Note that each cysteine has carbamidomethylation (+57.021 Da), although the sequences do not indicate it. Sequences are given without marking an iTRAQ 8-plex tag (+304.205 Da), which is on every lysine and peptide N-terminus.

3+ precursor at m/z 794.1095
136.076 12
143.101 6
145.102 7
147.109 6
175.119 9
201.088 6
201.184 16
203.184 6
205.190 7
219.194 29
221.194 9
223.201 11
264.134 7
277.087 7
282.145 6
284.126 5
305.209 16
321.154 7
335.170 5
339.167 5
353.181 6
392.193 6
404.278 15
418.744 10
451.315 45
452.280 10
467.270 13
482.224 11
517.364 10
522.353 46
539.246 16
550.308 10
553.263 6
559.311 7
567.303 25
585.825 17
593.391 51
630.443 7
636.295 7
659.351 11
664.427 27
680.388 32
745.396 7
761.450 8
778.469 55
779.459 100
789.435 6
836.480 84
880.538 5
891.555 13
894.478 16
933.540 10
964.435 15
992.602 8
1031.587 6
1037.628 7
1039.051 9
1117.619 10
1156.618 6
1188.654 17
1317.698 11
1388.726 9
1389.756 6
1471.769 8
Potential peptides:
* FDLVGPPSAEATLNAAAK: firm
Modifications: only the fixed ones
Mass error: -8.1 ppm
Share of listed intensity explained: 63%
Bonds covered: 16 of 17
From protein: RNA helicase (PHATRDRAFT_27821, B7G0R3)
Position in protein: 560-577
Precursor neutral mass: 2379.307 Da
Order taken from the database: P7-S8
Fragment annotation:
b4 779.459
b5 836.480
y5 778.469
y3 593.391
y2 522.353
y1 451.315
b3 680.388
y4 664.427
b2 567.303
b9 1188.654
y6 891.555
internal PPSAE 482.224
b10 1317.698
b6 933.540
b8 1117.619
b1 452.280
b11 1388.726
b12-H2O 1471.769
y7 992.602
b4-H2O 761.450
internal PPS-H2O 264.134
internal PPSA 353.181
internal AE 201.088
internal PPSAEA 553.263
internal PPS 282.145
internal GPPS 339.167

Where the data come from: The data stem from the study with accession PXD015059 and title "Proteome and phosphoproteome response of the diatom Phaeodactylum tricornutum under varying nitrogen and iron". Derived from Phaeodactylum tricornutum. Conditions of this sample: material: cells. Digestion of the proteins employed trypsin. Spectra were acquired on LTQ Orbitrap Velos.